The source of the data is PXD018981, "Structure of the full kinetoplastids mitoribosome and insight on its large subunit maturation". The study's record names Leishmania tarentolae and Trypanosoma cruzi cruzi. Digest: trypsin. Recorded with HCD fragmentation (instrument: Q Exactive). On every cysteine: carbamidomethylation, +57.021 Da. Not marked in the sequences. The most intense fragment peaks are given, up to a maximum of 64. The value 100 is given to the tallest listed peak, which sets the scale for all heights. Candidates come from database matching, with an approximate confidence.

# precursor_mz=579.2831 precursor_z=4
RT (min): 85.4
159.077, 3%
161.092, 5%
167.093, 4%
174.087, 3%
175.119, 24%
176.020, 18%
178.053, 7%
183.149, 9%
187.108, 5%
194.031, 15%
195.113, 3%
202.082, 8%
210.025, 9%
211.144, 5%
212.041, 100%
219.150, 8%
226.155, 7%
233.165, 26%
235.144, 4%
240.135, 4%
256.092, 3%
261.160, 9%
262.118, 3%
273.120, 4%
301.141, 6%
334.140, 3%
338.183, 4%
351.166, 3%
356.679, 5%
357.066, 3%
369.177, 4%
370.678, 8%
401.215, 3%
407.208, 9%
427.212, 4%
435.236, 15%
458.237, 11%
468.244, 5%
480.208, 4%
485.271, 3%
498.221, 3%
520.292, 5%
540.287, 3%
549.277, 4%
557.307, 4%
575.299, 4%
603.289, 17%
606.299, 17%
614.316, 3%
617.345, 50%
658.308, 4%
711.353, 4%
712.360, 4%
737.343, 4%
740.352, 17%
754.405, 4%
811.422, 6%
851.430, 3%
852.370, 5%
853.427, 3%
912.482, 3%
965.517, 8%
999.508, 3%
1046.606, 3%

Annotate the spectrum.
y1 (175.119), FAD internal (334.140), b6 2+ (370.678), y3 (407.208), y4 (520.292), b5 (603.289), y5 (617.345), b11 2+ (658.308), b6 (740.352), y6 (754.405), y7 (811.422), b7 (853.427), y8 (912.482), y9 (999.508)

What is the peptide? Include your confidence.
{"GRYPEHLFADESTGHPIMTR": "secure"}
Likely interfering peptide: EKEVQPGVNRVVQDMGNPYR (4+), giving y2 (338.183), y3 (435.236), y4 (549.277), y5 (606.299), b5 (614.316), y6 (737.343), y7 (852.370)